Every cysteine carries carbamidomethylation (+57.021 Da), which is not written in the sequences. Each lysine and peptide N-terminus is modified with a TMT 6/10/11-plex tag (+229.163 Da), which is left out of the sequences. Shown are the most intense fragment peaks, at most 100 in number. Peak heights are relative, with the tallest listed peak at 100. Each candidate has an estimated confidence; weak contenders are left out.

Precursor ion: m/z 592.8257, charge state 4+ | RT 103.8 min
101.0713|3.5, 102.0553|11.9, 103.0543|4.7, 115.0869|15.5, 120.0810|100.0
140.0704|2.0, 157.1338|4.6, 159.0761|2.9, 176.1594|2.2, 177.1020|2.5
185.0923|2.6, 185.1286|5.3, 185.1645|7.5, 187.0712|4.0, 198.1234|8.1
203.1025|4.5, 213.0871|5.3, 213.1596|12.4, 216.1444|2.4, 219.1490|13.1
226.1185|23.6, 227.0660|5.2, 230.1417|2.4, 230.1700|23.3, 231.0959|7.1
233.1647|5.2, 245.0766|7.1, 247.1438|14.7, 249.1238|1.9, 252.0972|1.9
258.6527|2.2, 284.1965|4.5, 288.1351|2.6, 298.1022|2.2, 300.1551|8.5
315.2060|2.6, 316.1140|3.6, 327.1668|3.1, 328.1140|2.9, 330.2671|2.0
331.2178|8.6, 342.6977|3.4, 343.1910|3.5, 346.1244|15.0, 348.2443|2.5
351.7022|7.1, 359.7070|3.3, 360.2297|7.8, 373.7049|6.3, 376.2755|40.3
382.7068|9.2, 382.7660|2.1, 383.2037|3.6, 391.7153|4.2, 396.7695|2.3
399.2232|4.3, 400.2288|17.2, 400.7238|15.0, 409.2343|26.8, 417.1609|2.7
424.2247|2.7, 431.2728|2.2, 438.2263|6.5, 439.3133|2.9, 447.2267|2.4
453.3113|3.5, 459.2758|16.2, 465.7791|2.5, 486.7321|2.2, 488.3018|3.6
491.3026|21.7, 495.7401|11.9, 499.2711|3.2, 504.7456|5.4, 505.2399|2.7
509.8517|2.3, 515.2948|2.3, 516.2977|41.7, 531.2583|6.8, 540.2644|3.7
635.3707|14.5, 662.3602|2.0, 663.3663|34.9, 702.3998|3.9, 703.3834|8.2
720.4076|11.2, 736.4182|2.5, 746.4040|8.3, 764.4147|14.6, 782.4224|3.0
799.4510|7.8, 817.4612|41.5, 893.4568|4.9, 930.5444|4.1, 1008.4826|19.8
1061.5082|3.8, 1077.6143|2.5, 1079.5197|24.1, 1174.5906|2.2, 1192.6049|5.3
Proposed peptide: TQGFTEDAIVFLPQTDK, very high, 99%
Elemental formula: C102[13C]8H172N22[15N]2O33; Intensity explained: 83%; Cleavages seen: 15 of 16; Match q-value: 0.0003; Order taken from the database: Q14-T15
Peaks accounted for: 101.0713 = immonium Q; 102.0553 = immonium E; 120.0810 = immonium F; 157.1338 = internal-AI-CO; 159.0761 = internal-DA-CO; 185.1286 = internal-AI; 185.1645 = internal-IV-CO; 187.0712 = internal-DA; 198.1234 = internal-PQ-CO; 203.1025 = internal-TE-CO; 213.0871 = internal-TE-H2O; 213.1596 = internal-IV; 219.1490 = internal-VF-CO; 226.1185 = internal-PQ; 227.0660 = internal-ED-H2O; 230.1700 = intact tag; 231.0959 = internal-TE; 245.0766 = internal-ED; 247.1438 = internal-VF; 249.1238 = internal-FT; 284.1965 = internal-AIV; 298.1022 = internal-EDA-H2O; 300.1551 = internal-DAI; 316.1140 = internal-EDA; 327.1668 = internal-PQT; 328.1140 = internal-TED-H2O; 331.2178 = b1; 346.1244 = internal-TED; 351.7022 = y4-H2O^2; 360.2297 = internal-IVF; 376.2755 = y1; 399.2232 = internal-DAIV; 400.2288 = y5-H2O^2; 400.7238 = y5-NH3^2; 409.2343 = y5^2; 417.1609 = internal-TEDA; 459.2758 = b2; 465.7791 = y6^2; 488.3018 = a3; 491.3026 = y2; 499.2711 = b3-NH3; 516.2977 = b3; 635.3707 = a4; 663.3663 = b4; 702.3998 = y4-H2O; 703.3834 = y4-NH3; 720.4076 = y4; 736.4182 = a5; 746.4040 = b5-H2O; 764.4147 = b5; 799.4510 = y5-H2O; 817.4612 = y5; 893.4568 = b6; 930.5444 = y6; 1008.4826 = b7; 1061.5082 = b8-H2O; 1077.6143 = y7; 1079.5197 = b8; 1174.5906 = b9-H2O; 1192.6049 = b9

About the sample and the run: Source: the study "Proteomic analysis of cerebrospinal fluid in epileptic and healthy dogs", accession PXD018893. Derived from Canis lupus familiaris. Cerebrospinal fluid proteomes of healthy dogs, dogs with idiopathic epilepsy with or without antiepileptic medication, and dogs with seizures due to structural brain abnormalities were compared. Individual samples were TMT-labelled and multiplexed with a pooled internal standard. Sample conditions: material: cerebrospinal fluid. The proteins underwent trypsin digestion. Data acquired on Q Exactive Plus.